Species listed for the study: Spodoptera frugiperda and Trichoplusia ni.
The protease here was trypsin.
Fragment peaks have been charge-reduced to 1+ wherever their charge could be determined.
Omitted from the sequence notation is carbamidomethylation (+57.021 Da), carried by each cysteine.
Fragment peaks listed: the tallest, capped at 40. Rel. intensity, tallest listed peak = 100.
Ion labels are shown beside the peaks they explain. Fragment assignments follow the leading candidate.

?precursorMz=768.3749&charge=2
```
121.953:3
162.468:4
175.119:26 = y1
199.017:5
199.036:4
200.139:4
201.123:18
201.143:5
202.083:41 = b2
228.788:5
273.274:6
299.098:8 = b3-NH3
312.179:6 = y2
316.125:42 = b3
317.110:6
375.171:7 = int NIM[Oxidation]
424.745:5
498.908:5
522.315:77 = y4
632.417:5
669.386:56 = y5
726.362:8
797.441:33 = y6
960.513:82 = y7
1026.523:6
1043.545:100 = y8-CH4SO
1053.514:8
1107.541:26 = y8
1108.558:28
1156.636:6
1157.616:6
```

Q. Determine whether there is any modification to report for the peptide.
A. Yes, the peptide bears oxidation on M5.

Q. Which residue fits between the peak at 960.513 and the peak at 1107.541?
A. Taking the difference yields 147.028, in agreement with methionine (M) with oxidation, residue mass 147.035.

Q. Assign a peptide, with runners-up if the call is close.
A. SNNIM[Oxidation]YQFPLHR
ID confidence: 0.99

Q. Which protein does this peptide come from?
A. SFRICE_015572 (SFRICE_015572, A0A2H1W0A5, Spodoptera frugiperda), residues 227 to 238 (not unique: other genes encoding it, 2).